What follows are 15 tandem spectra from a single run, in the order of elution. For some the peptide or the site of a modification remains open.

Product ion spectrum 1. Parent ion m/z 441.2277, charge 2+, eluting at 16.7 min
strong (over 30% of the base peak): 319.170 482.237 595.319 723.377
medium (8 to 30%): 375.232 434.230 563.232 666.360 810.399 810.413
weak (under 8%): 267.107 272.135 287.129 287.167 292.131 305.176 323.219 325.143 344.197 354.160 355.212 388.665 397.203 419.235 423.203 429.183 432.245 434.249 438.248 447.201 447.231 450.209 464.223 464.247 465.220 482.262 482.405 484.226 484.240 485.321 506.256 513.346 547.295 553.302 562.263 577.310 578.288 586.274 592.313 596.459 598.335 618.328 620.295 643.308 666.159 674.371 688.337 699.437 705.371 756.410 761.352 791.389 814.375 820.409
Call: ASGAIYGSR
Confidence: 0.99
Peak assignments:
| m/z | ion |
|---|---|
| 287.129 | b4 |
| 319.170 | y3 |
| 397.203 | y8-NH3++ |
| 464.223 | y4-H2O |
| 482.237 | y4 |
| 577.310 | y5-H2O |
| 578.288 | y5-NH3 |
| 595.319 | y5 |
| 620.295 | b7 |
| 666.360 | y6 |
| 705.371 | y7-H2O |
| 723.377 | y7 |
| 810.413 | y8 |

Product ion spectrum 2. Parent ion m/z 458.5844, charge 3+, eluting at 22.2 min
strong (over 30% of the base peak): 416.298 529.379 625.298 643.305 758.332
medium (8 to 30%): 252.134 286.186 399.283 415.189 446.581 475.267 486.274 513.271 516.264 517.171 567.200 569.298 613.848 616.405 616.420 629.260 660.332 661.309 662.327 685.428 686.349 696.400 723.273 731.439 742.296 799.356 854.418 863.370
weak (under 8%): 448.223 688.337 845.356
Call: ELRDEN[Deamidated]SLLKR
Confidence: 0.75
Peak assignments:
| m/z | ion |
|---|---|
| 286.186 | y2-NH3 |
| 416.298 | y3 |
| 529.379 | y4 |
| 613.848 | y10-H2O++ |
| 616.420 | y5 |
| 625.298 | b5-H2O |
| 643.305 | b5 |
| 731.439 | y6 |
| 758.332 | b6 |
| 845.356 | b7 |

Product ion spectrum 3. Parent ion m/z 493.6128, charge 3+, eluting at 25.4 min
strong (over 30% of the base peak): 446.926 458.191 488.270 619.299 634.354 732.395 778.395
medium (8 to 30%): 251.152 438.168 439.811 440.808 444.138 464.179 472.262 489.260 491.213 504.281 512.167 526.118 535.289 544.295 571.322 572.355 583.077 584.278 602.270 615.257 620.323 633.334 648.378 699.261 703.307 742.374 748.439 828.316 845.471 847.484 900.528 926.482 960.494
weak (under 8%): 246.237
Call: KYVGSVILN[Deamidated]DNKK
Confidence: 0.55
Also possible: KYVGSVILNDN[Deamidated]KK - 0.10
Same sequence; the site is what is uncertain.
Peak assignments under the best match:
| m/z | ion |
|---|---|
| 458.191 | int LN[Deamidated]DN |
| 488.270 | b9++ |
| 504.281 | y4 |
| 535.289 | b5 |
| 602.270 | y5-NH3 |
| 619.299 | y5 |
| 634.354 | b6 |
| 732.395 | y6 |
| 845.471 | y7 |

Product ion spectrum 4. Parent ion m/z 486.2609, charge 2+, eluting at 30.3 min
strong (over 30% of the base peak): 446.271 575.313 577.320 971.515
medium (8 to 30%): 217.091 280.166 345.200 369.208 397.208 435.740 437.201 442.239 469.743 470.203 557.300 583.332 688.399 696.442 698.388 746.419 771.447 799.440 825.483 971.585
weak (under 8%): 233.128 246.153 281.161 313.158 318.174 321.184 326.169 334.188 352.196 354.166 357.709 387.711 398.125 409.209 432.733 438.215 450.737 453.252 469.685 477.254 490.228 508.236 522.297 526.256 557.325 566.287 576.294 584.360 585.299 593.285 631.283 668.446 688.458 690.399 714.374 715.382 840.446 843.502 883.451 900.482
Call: AET[Dehydrated]LEISAR
Confidence: 0.90
Peak assignments:
| m/z | ion |
|---|---|
| 246.153 | y2 |
| 326.169 | int ET[Dehydrated]L |
| 397.208 | b4 |
| 446.271 | y4 |
| 450.737 | y8++ |
| 477.254 | parent-H2O++ |
| 508.236 | b5-H2O |
| 526.256 | b5 |
| 557.300 | y5-H2O |
| 575.313 | y5 |
| 688.399 | y6 |
| 771.447 | y7 |
| 883.451 | y8-NH3 |
| 900.482 | y8 |
| 971.515 | parent |

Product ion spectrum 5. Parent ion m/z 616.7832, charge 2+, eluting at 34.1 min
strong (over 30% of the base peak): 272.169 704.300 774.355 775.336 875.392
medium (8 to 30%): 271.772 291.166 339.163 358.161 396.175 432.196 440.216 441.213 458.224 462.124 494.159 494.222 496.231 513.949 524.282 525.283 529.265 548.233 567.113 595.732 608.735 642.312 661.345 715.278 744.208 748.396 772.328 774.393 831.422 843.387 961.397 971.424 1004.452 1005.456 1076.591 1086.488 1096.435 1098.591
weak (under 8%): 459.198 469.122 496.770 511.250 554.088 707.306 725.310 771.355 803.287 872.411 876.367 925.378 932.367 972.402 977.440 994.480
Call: DLQTAMQ[Deamidated]GDPR
Confidence: 0.40
Peak assignments:
| m/z | ion |
|---|---|
| 272.169 | y2 |
| 339.163 | b3-H2O |
| 440.216 | b4-H2O |
| 458.224 | b4 |
| 494.222 | y9-NH3++ |
| 511.250 | b5-H2O |
| 529.265 | b5 |
| 704.300 | y6 |
| 772.328 | b7-NH3 |
| 775.336 | y7 |
| 961.397 | b9 |
| 1004.452 | y9 |

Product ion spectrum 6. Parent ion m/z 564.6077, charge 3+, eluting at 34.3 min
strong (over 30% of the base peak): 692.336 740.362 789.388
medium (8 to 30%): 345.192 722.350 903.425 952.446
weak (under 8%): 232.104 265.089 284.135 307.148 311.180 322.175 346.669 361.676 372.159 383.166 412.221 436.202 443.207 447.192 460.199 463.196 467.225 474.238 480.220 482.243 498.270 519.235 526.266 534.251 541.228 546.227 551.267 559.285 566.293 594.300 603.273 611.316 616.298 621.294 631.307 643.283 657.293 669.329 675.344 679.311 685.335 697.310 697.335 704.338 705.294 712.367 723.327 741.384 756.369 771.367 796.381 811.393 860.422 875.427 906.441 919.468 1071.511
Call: AKYFTEYPAGS[Dehydrated]GQYK
Confidence: 0.35
Peak assignments:
| m/z | ion |
|---|---|
| 345.192 | b3-H2O |
| 346.669 | y7++ |
| 361.676 | b6-H2O++ |
| 443.207 | b7-H2O++ |
| 480.220 | int PAGS[Dehydrated]GQ |
| 541.228 | int YFTE |
| 594.300 | b5-NH3 |
| 611.316 | b5 |
| 621.294 | y6 |
| 692.336 | y7 |
| 712.367 | a6 |
| 722.350 | b6-H2O |
| 723.327 | b6-NH3 |
| 740.362 | b6 |
| 771.367 | y8-H2O |
| 789.388 | y8 |
| 875.427 | a7 |
| 903.425 | b7 |
| 952.446 | y9 |
| 1071.511 | b9 |

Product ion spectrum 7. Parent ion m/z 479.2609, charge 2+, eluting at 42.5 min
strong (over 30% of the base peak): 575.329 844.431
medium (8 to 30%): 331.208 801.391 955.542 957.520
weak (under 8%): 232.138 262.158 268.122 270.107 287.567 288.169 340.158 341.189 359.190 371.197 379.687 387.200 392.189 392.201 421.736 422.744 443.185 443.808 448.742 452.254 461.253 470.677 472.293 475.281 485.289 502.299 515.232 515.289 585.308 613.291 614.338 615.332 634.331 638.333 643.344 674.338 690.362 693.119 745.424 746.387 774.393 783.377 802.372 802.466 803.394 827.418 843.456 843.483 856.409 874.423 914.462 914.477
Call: IAT[Dehydrated]DPFVGR
Confidence: 0.85
Peak assignments:
| m/z | ion |
|---|---|
| 232.138 | y2 |
| 270.107 | int AT[Dehydrated]D |
| 288.169 | y5++ |
| 331.208 | y3 |
| 387.200 | y7++ |
| 461.253 | y4-NH3 |
| 575.329 | y5 |
| 690.362 | y6 |
| 844.431 | y8 |
| 957.520 | parent |

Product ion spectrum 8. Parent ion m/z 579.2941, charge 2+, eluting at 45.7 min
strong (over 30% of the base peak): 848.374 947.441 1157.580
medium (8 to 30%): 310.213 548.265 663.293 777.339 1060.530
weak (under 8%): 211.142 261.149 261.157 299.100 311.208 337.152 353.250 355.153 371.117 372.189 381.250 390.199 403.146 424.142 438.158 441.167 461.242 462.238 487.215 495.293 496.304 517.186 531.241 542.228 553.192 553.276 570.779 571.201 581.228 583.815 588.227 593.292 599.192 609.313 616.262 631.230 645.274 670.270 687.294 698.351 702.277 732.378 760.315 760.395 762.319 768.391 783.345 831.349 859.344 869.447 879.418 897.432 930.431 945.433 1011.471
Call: PLVANDSAENK
Confidence: 0.99
Peak assignments:
| m/z | ion |
|---|---|
| 211.142 | b2 |
| 261.157 | y2 |
| 310.213 | b3 |
| 372.189 | y3-H2O |
| 381.250 | b4 |
| 390.199 | y3 |
| 403.146 | int DSAE |
| 461.242 | y4 |
| 495.293 | b5 |
| 531.241 | y5-NH3 |
| 548.265 | y5 |
| 570.779 | parent-NH3++ |
| 593.292 | b6-NH3 |
| 663.293 | y6 |
| 760.315 | y7-NH3 |
| 768.391 | b8 |
| 777.339 | y7 |
| 831.349 | y8-NH3 |
| 848.374 | y8 |
| 879.418 | b9-H2O |
| 897.432 | b9 |
| 947.441 | y9 |
| 1011.471 | b10 |
| 1060.530 | y10 |
| 1157.580 | parent |

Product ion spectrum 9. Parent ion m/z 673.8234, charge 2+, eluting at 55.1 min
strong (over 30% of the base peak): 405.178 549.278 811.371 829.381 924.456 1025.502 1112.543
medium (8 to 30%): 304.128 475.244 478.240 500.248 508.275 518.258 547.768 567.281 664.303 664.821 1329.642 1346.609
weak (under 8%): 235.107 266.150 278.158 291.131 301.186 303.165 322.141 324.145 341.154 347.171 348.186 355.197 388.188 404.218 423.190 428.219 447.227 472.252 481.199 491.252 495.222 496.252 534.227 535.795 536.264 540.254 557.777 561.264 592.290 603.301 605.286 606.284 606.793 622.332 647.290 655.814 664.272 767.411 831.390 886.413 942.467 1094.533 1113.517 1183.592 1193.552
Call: YASTIFDAGT[Dehydrated]YR
Confidence: 0.75
Also possible: YASTIFD[Dehydrated]AGTYR - 0.05
Same sequence; the site is what is uncertain.
Peak assignments under the best match:
| m/z | ion |
|---|---|
| 235.107 | b2 |
| 304.128 | b3-H2O |
| 322.141 | b3 |
| 324.145 | y6-NH3++ |
| 405.178 | b4-H2O |
| 423.190 | b4 |
| 478.240 | y4 |
| 508.275 | a5 |
| 518.258 | b5-H2O |
| 536.264 | b5 |
| 547.768 | y10-H2O++ |
| 549.278 | y5 |
| 592.290 | y11++ |
| 664.303 | y6 |
| 664.821 | parent-H2O++ |
| 811.371 | y7 |
| 924.456 | y8 |
| 1025.502 | y9 |
| 1094.533 | y10-H2O |
| 1112.543 | y10 |

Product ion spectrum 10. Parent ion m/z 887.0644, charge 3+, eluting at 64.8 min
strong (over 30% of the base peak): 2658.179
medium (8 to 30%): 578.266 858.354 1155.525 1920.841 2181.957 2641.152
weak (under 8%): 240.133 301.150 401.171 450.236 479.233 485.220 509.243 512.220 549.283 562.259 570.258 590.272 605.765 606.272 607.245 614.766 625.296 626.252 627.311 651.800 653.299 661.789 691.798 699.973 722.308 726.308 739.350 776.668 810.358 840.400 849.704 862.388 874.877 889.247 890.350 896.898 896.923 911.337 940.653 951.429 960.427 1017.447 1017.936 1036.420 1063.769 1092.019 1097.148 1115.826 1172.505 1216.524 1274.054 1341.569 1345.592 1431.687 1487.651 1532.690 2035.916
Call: LGGSYFN[Deamidated]QTASTEFPTVGGHDAMDR
Confidence: 0.40
Also possible: LGGSYFNQ[Deamidated]TASTEFPTVGGHDAMDR - 0.30; LGGSYFNQTASTEFPTVGGHDAMDR at M+1 - 0.05
Peak assignments under the best match:
| m/z | ion |
|---|---|
| 301.150 | int QTA |
| 401.171 | y7++ |
| 549.283 | int PTVGGH |
| 578.266 | y11++ |
| 607.245 | y5 |
| 625.296 | b6 |
| 651.800 | y12++ |
| 722.308 | b7-H2O |
| 726.308 | y6-H2O |
| 810.358 | y15++ |
| 858.354 | y8 |
| 951.429 | b9-H2O |
| 960.427 | y18++ |
| 1017.936 | y19++ |
| 1155.525 | y11 |
| 1216.524 | y22++ |
| 1487.651 | b14-NH3 |
| 1532.690 | y14 |
| 2035.916 | b20-NH3 |
| 2181.957 | y20 |

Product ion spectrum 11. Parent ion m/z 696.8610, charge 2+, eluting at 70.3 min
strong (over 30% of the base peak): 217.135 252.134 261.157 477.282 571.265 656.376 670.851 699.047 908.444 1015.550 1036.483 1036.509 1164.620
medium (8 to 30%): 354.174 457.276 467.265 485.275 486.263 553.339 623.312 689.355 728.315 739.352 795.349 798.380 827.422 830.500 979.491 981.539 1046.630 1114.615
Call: GVSIGAIGN[Deamidated]YIGDR
Confidence: 0.90
Peak assignments:
| m/z | ion |
|---|---|
| 457.276 | a6 |
| 467.265 | b6-H2O |
| 485.275 | b6 |
| 623.312 | y5 |
| 795.349 | y7 |
| 908.444 | y8 |
| 979.491 | y9 |
| 1036.509 | y10 |

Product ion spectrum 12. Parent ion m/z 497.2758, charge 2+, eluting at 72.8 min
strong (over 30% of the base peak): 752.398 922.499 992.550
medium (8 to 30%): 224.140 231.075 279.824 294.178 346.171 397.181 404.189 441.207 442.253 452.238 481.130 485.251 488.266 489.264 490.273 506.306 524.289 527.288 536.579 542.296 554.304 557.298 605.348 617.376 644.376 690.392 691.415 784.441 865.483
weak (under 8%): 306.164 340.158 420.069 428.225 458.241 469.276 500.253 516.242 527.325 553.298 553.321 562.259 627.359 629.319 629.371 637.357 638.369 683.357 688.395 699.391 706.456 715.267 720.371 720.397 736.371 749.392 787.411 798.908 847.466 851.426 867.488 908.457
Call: AGLN[Ammonia-loss]ITFFK
Confidence: 0.75
Peak assignments:
| m/z | ion |
|---|---|
| 224.140 | b3-H2O |
| 294.178 | y2 |
| 488.266 | parent-H2O++ |
| 524.289 | y4-H2O |
| 542.296 | y4 |
| 553.298 | b6 |
| 752.398 | y6 |
| 847.466 | y7-H2O |
| 865.483 | y7 |
| 922.499 | y8 |

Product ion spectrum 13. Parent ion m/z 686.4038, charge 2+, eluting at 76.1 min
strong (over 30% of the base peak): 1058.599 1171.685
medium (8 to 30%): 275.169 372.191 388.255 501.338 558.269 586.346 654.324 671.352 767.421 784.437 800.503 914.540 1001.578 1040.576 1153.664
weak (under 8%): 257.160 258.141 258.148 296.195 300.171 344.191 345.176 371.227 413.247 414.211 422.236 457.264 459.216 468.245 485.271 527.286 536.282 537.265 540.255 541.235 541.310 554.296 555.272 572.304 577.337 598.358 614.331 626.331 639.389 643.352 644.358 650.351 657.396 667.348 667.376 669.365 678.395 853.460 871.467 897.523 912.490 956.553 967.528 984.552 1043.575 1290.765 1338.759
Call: SLIGSNLWIIQK
Confidence: 0.99
Peak assignments:
| m/z | ion |
|---|---|
| 257.160 | y2-H2O |
| 258.148 | y2-NH3 |
| 275.169 | y2 |
| 296.195 | b3-H2O |
| 300.171 | int LW |
| 371.227 | b4 |
| 372.191 | int IGSN |
| 388.255 | y3 |
| 414.211 | int NLW |
| 501.338 | y4 |
| 541.310 | int WIIQ |
| 554.296 | b6-H2O |
| 555.272 | b6-NH3 |
| 572.304 | b6 |
| 577.337 | y10-H2O++ |
| 586.346 | y10++ |
| 667.376 | b7-H2O |
| 800.503 | y6 |
| 853.460 | b8-H2O |
| 871.467 | b8 |
| 897.523 | y7-NH3 |
| 914.540 | y7 |
| 956.553 | a9 |
| 967.528 | b9-NH3 |
| 984.552 | b9 |
| 1001.578 | y8 |
| 1058.599 | y9 |
| 1153.664 | y10-H2O |
| 1171.685 | y10 |

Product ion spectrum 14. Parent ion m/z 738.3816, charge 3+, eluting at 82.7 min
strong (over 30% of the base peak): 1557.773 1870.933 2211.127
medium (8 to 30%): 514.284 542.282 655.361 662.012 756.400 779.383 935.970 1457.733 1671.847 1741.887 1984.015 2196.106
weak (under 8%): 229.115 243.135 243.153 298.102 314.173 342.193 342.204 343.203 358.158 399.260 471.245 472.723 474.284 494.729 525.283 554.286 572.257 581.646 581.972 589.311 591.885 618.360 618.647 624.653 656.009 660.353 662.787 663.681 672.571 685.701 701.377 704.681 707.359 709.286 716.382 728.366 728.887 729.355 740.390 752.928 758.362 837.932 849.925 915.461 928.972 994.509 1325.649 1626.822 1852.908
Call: unidentified

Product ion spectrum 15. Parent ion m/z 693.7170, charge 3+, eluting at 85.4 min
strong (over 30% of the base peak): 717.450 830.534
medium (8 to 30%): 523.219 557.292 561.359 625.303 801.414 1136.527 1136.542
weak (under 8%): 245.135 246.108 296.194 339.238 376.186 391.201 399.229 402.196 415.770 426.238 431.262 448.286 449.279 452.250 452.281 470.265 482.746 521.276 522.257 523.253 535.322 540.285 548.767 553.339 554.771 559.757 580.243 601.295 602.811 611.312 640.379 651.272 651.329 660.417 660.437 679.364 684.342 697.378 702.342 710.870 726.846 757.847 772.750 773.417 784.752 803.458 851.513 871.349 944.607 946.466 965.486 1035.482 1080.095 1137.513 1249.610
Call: PVVSSSPFYDGLIGVLTSIK
Confidence: 0.90
Peak assignments:
| m/z | ion |
|---|---|
| 296.194 | b3 |
| 415.770 | y8++ |
| 452.250 | b5-H2O |
| 470.265 | b5 |
| 523.219 | int PFYD |
| 557.292 | b6 |
| 561.359 | y5 |
| 580.243 | int PFYDG |
| 717.450 | y7 |
| 773.417 | a8 |
| 801.414 | b8 |
| 830.534 | y8 |
| 946.466 | b9-H2O |
| 1136.527 | b11 |
| 1249.610 | b12 |

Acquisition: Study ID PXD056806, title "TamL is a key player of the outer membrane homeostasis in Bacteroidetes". The biological source of the sample is Flavobacterium johnsoniae. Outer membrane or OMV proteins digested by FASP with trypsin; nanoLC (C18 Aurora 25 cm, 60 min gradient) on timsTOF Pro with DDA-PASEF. Experimental condition: medium: CYE medium. The proteins had been digested by trypsin. The spectra were recorded on timsTOF Pro.